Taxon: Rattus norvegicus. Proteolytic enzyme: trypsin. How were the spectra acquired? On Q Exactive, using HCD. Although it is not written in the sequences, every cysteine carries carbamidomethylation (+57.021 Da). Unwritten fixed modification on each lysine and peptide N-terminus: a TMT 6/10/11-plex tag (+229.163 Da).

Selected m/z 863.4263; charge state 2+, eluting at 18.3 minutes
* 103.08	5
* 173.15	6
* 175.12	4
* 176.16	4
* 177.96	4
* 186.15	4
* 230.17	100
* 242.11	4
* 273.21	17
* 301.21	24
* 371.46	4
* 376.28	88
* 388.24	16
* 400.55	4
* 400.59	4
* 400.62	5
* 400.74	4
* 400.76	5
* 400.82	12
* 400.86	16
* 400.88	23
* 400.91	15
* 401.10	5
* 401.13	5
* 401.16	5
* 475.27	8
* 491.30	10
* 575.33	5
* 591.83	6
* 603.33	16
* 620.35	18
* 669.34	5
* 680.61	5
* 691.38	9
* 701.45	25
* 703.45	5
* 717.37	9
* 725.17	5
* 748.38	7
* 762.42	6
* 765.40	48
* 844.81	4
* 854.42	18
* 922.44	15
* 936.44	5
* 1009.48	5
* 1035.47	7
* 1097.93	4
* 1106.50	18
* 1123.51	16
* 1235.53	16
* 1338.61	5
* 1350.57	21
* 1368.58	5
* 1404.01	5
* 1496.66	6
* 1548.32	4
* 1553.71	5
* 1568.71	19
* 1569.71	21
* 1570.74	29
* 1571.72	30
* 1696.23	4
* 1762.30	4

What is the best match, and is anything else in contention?
1. ASSQNSCAAEDK [near certain]

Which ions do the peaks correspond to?
230.17 whole tag, 376.28 y1, 301.21 b1, 1350.57 b11, 1106.50 b9, 854.42 p-H2O 2+, 620.35 y3, 273.21 a1, 603.33 b4, 388.24 b2, 1123.51 y8, 1235.53 b10, 922.44 y6, 491.30 y2, 691.38 y4, 717.37 b5, 475.27 b3, 1035.47 b8, 762.42 y5, 1338.61 y10, 575.33 a4, 1009.48 y7

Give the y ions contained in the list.
y1, y2, y3, y4, y5, y6, y7, y8 and y10.

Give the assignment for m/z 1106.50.
m/z 1106.50, ion b9, the first 9 residues (ASSQNSCAA), charge 1+.